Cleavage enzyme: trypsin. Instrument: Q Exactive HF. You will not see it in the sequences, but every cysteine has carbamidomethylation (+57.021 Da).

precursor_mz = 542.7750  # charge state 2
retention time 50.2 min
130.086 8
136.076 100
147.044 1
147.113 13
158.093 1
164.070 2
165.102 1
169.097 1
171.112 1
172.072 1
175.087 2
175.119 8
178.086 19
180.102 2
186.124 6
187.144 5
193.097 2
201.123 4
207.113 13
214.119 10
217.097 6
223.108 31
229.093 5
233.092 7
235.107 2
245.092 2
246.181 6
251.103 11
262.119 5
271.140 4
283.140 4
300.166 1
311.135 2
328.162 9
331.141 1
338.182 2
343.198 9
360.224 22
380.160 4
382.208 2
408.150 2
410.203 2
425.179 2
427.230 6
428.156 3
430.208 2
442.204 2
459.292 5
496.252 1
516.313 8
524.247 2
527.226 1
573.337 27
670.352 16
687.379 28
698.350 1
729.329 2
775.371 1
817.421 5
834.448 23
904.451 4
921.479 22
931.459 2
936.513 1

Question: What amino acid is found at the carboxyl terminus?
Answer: K = lysine.

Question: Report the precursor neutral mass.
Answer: The expression (m/z − 1.00728) × 2 evaluates to 1083.535 Da.

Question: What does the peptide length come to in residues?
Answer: 10 amino acid residues.

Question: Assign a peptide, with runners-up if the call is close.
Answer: YSFNGGVNVK
Confidence in the match: confident

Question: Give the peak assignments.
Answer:
mz,ion
136.076,immonium Y
223.108,a_2
687.379,y_7
573.337,y_6
834.448,y_8
921.479,y_9
360.224,y_3
670.352,y_7-NH3
207.113,int(SF-CO)
147.113,y_1
251.103,b_2
214.119,int(VN)
343.198,y_3-NH3
328.162,int(NGGV)
130.086,y_1-NH3
516.313,y_5
233.092,b_2-H2O
246.181,y_2
186.124,int(VN-CO)
217.097,int(SF-H2O)
459.292,y_4
262.119,int(FN)
229.093,int(NGG)
817.421,y_8-NH3
380.160,b_3-H2O
904.451,y_9-NH3
271.140,int(GVN)
235.107,int(SF)
172.072,int(NG)

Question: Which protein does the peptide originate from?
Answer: glucan endo-1,3-beta-D-glucosidase (KK1_018355, A0A151T9Q8), residues 103 to 112.

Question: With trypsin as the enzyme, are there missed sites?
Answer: Missed sites: 0.